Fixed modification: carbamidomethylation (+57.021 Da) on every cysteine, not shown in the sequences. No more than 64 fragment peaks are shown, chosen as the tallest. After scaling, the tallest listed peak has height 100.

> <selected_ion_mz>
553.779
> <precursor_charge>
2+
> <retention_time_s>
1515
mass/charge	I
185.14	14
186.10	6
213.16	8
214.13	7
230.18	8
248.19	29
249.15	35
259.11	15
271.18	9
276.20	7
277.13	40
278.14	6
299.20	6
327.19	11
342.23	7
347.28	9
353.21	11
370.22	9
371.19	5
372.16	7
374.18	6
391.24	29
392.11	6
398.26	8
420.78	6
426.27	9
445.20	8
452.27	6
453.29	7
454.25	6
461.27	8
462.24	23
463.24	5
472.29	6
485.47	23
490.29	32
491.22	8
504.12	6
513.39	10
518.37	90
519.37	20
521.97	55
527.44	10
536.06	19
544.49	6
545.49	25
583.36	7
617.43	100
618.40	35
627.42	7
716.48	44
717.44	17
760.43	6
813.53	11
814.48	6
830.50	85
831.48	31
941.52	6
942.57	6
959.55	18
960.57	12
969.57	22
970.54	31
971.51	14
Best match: M(+15.99)ENVVGNVTK - secure
Explained intensity: 63%; Backbone bonds with an ion: 8 of 9; Observed mass: 1105.543 Da
Explained peaks: 230.18 -> y2-H2O; 248.19 -> y2; 249.15 -> a2; 259.11 -> b2-H2O; 277.13 -> b2; 347.28 -> y3; 374.18 -> b3-NH3; 391.24 -> b3; 392.11 -> b3 isotope; 461.27 -> y4; 462.24 -> a4; 472.29 -> b4-H2O; 490.29 -> b4; 491.22 -> b4 isotope; 518.37 -> y5; 519.37 -> y5 isotope; 617.43 -> y6; 618.40 -> y6 isotope; 716.48 -> y7; 717.44 -> y7 isotope; 760.43 -> b7; 813.53 -> y8-NH3; 814.48 -> y8-NH3 isotope; 830.50 -> y8; 831.48 -> y8 isotope; 941.52 -> y9-H2O; 959.55 -> y9

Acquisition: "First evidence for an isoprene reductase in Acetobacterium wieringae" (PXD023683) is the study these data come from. The proteins underwent trypsin digestion. Acquisition: HCD on Orbitrap Fusion Lumos. The fragment scans are low resolution (about ±0.5 m/z).